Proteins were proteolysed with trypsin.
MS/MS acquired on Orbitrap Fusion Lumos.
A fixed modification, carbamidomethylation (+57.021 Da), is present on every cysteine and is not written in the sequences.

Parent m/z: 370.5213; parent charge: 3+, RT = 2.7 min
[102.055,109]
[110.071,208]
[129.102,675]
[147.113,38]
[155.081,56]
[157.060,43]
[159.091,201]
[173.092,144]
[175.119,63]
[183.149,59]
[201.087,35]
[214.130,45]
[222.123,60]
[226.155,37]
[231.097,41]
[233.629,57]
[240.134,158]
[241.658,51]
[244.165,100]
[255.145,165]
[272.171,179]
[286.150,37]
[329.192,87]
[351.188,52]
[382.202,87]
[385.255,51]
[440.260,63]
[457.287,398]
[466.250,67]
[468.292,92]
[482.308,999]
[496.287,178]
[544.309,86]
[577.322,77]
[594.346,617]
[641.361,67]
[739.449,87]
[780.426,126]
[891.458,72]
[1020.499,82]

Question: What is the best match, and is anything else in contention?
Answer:
  AEEWHGRPK (0.99)

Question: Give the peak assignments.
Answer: [(102.055, "immonium E"), (110.071, "immonium H"), (129.102, "y1-18"), (147.113, "y1"), (159.091, "immonium W"), (173.092, "a2"), (201.087, "b2"), (226.155, "y2-18"), (244.165, "y2"), (351.188, "internal HGR"), (382.202, "y6-17^2+"), (440.260, "y4-17"), (457.287, "y4"), (577.322, "y5-17"), (594.346, "y5"), (780.426, "y6"), (891.458, "y7-18"), (1020.499, "y8-18")]

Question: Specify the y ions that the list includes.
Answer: y1, y2, y4, y5 and y6.

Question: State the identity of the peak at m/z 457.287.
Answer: m/z 457.287 is labelled y4, which refers to the last 4 residues (GRPK), charge 1+.

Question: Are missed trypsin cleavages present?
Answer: There are none.